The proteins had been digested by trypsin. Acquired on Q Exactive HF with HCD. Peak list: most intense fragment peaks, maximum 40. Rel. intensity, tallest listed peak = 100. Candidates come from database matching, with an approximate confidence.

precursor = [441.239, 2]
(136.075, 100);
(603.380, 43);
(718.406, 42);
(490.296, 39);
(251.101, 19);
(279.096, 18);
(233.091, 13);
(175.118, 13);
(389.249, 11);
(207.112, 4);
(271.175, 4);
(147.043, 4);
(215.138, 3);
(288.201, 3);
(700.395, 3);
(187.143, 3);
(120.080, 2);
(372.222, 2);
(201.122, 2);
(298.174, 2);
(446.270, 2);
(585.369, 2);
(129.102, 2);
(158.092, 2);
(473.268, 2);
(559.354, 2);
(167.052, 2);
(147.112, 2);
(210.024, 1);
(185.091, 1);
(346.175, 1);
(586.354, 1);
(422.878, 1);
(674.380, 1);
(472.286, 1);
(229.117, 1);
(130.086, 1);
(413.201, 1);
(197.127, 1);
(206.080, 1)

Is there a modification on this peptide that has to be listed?
No, none.

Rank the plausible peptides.
- YDITTLR (confident, 99%)

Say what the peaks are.
imm. Y 136.075 | y1-NH3 158.092 | y1 175.118 | IT-CO internal 187.143 | IT-H2O internal 197.127 | DI-CO internal 201.122 | IT internal 215.138 | DI internal 229.117 | a2 251.101 | y2-NH3 271.175 | b2 279.096 | y2 288.201 | y3-NH3 372.222 | y3 389.249 | y4-H2O 472.286 | y4-NH3 473.268 | y4 490.296 | y5-H2O 585.369 | y5-NH3 586.354 | y5 603.380 | y6-H2O 700.395 | y6 718.406

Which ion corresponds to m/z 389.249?
What appears at m/z 389.249 is y3, namely the last 3 residues (TLR), charge 1+.